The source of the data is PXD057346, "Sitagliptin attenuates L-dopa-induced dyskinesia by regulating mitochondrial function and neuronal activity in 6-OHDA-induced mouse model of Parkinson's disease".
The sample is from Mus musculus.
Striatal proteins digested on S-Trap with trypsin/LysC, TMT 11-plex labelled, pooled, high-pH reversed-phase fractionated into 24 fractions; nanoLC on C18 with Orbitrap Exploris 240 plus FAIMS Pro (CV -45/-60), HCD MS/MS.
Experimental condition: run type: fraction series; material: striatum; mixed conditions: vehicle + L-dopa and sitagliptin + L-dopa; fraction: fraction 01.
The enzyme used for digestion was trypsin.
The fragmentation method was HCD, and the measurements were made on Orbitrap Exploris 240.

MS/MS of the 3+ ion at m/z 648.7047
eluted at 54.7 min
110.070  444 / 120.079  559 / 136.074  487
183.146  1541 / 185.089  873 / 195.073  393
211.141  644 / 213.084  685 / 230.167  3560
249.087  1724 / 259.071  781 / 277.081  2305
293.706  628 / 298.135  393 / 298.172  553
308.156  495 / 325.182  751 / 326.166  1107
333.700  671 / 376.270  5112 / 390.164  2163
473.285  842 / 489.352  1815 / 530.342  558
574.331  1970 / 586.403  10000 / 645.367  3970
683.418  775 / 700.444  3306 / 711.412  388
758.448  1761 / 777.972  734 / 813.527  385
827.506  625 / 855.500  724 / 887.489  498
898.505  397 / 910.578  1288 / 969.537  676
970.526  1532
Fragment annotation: 183.146 [int. PL-CO], 211.141 [int. PL], 213.084 [b2-CH4SO], 230.167 [intact tag], 249.087 [a2], 259.071 [b2-H2O], 277.081 [b2], 293.706 [y3(2+)], 325.182 [int. PLN], 326.166 [b3-CH4SO], 376.270 [y1], 390.164 [b3], 473.285 [int. K[+229.1629]D], 489.352 [y2], 530.342 [int. ATK[+229.1629]], 574.331 [int. TK[+229.1629]D], 586.403 [y3], 645.367 [int. ATK[+229.1629]D], 683.418 [y4-NH3], 700.444 [y4], 777.972 [y10(2+)], 813.527 [y5], 855.500 [b6-CH4SO], 910.578 [y6], 970.526 [b7-CH4SO]
Possible sequences:
1. M[+15.9949]EIATK[+229.1629]DPLNPIK[+229.1629] - firm
Formula: C81[13C]8H152N18[15N]2O25S | Cleavages seen: 8 of 12 | Source protein: Inorganic pyrophosphatase (Ppa1, Q9D819) | Protein positions: 58-70 | Taxon: Mus musculus